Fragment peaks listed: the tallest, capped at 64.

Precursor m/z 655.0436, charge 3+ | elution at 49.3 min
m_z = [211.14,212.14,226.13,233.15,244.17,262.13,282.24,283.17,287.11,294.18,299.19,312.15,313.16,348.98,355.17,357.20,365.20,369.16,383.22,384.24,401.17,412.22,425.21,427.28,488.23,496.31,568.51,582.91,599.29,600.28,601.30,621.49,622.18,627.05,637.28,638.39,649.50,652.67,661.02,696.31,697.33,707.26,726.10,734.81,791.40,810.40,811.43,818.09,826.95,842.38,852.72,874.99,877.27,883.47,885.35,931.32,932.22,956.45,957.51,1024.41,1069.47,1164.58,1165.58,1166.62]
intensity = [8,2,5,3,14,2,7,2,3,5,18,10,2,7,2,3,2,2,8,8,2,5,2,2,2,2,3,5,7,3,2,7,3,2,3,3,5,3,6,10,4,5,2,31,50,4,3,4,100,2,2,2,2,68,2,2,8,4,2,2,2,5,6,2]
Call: TPLALFRPQENPPTLLR [99%]
Modifications: none; Calculated monoisotopic mass: 1962.1051 Da; Precursor error: +2.0 ppm; Share of listed intensity explained: 61%; Bond coverage: 10 of 16; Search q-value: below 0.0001; Taxon: Bacillus subtilis
Interpreted peaks:
  826.95 y14^2
  883.47 y15^2
  791.40 y13^2
  734.81 y12^2
  696.31 y6
  312.15 b3
  599.29 y5
  661.02 y11^2
  294.18 b3-H2O
  1164.58 y10
  697.33 y6 iso1
  810.40 y7
  600.28 y5 iso1
  401.17 y3
  365.20 b4-H2O
  496.31 b5

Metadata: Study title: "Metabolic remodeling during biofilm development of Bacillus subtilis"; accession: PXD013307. The biological source of the sample is Bacillus subtilis subsp. subtilis NCIB 3610 = ATCC 6051 = DSM 10. Conditions of this sample: strain: NCIB 3610; material: pellicle biofilm cells; time: 32 h. Enzyme used for proteolysis: trypsin. Fragmentation = HCD. Expect fragment mass errors of up to 0.5 m/z.